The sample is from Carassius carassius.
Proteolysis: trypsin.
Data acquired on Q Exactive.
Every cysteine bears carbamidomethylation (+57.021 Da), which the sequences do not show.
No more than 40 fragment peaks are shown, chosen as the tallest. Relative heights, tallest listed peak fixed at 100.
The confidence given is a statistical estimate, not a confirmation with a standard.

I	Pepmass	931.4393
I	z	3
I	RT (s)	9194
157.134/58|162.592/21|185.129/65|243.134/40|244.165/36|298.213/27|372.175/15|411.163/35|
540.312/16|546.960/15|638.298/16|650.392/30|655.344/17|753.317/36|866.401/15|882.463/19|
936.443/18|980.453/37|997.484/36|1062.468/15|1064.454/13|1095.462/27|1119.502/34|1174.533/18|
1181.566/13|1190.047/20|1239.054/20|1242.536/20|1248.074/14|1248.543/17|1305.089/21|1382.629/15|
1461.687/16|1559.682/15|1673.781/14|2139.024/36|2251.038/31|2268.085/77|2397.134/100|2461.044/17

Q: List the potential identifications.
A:
- ALIEELDAQHLSETFDNIDNLS(+79.97)PK, probability 99%

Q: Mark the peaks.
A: 2397.134 is y21-98, 2268.085 is y20-98, 185.129 is b2, 157.134 is a2, 243.134 is int(IE), 980.453 is y8, 753.317 is y6, 244.165 is y2, 2139.024 is y19-98, 997.484 is y9-98, 411.163 is y3, 2251.038 is b20-18, 298.213 is b3, 1095.462 is y9, 1239.054 is y21-18^2+, 1242.536 is y10, 882.463 is y8-98, 1174.533 is y20-18^2+, 655.344 is y6-98, 638.298 is y5, 540.312 is y5-98, 1461.687 is y13-98, 866.401 is y7, 1559.682 is y13, 1062.468 is y18^2+, 372.175 is int(IEE), 1248.074 is y21^2+

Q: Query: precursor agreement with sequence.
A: Calculated m/z 931.4391 implies an error of +0.3 ppm.

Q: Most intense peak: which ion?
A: It is y21-98 at m/z 2397.134: the last 21 residues (EELDAQHLSETFDNIDNLSPK), charge 1+ after loss of phosphoric acid.

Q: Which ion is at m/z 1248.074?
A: The signal at m/z 1248.074 is annotated y21^2+: the last 21 residues (EELDAQHLSETFDNIDNLSPK), charge 2+.

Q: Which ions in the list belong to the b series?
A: b2 and b3.